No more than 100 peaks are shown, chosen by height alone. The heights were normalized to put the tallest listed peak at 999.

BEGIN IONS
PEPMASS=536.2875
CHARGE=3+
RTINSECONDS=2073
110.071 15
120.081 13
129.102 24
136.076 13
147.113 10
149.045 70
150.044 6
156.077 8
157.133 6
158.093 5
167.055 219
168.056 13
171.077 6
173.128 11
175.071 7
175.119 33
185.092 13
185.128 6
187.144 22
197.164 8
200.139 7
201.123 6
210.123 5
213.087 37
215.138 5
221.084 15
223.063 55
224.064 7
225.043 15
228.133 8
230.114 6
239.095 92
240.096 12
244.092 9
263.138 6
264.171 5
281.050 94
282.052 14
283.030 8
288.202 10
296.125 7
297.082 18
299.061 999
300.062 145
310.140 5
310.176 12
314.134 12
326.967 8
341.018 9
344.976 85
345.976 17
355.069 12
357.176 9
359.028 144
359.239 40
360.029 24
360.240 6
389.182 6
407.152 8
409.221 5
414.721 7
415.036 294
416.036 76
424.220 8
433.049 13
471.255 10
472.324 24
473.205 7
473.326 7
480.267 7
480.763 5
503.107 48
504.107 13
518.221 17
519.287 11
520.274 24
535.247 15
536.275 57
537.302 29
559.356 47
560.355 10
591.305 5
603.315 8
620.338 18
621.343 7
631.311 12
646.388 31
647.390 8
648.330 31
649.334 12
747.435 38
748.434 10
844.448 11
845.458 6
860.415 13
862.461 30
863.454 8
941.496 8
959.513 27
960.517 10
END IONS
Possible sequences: {"KYDQIPDTSSLAIR": 0.90}
Chemical formula: C70H115N19O24
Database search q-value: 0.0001
Neutral mass: 1605.841 Da
Marked peaks:
  559.356 y5
  359.239 y3
  747.435 y7
  175.119 y1
  646.388 y6
  648.330 b5
  862.461 y8
  959.513 y9
  472.324 y4
  620.338 a5
  518.221 b4-NH3
  136.076 immonium Y
  860.415 b7
  631.311 b5-NH3
  649.334 b5+i
  844.448 y8-H2O
  560.355 y5+i
  748.434 y7+i
  471.255 y9-H2O²⁺
  960.517 y9+i
  288.202 y2
  941.496 y9-H2O
  647.390 y6+i
  473.326 y4+i
  621.343 a5+i
  360.240 y3+i
  845.458 y8-H2O+i
  389.182 b3-H2O
  264.171 a2
  158.093 y1-NH3

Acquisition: Digest: trypsin. Spectra were recorded on Q Exactive using HCD fragmentation.